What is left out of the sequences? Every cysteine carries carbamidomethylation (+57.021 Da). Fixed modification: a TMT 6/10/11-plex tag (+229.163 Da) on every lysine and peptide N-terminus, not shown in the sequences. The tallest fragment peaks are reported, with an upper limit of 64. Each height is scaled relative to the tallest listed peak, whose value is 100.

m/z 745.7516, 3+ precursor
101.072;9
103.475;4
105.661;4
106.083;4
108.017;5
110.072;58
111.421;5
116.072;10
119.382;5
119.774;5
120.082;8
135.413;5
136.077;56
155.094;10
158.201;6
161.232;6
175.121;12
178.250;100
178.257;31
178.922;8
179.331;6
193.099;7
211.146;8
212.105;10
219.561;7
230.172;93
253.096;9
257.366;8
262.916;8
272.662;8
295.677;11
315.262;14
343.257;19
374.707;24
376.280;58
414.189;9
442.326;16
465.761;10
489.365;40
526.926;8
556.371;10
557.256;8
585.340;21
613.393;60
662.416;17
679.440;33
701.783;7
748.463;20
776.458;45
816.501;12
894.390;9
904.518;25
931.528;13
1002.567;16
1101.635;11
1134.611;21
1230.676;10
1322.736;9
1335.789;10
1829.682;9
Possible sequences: {"IVNGYQTEVADHW[Trp->Kynurenin]LK": "90%"}
PTMs: oxidation to kynurenine on W13; Elemental formula: C96[13C]8H161N23[15N]2O29; Calculated mass: 2234.2101 Da; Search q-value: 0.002; Species: Desulfitobacterium hafniense
Annotated peaks:
ion	m/z
y1	376.280
y2	489.365
y3	679.440
y4	816.501
y5	931.528
y6	1002.567
y7	1101.635
y8	1230.676
b1	343.257
b2	442.326
b3	556.371
b4	613.393
b5	776.458
b6	904.518
b8	1134.611
y3-NH3	662.416
a1	315.262
a5	748.463
DH internal	253.096
imm Q	101.072
imm H	110.072
imm Y	136.077
intact tag	230.172

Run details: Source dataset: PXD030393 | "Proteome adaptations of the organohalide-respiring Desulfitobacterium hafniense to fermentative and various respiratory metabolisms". The sample was obtained from Desulfitobacterium hafniense DCB-2. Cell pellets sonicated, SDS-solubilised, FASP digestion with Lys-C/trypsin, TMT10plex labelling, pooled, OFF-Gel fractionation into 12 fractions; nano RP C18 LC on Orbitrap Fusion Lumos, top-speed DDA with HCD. The enzyme used for digestion was trypsin. MS2 spectra: HCD, acquired on Orbitrap Fusion Lumos.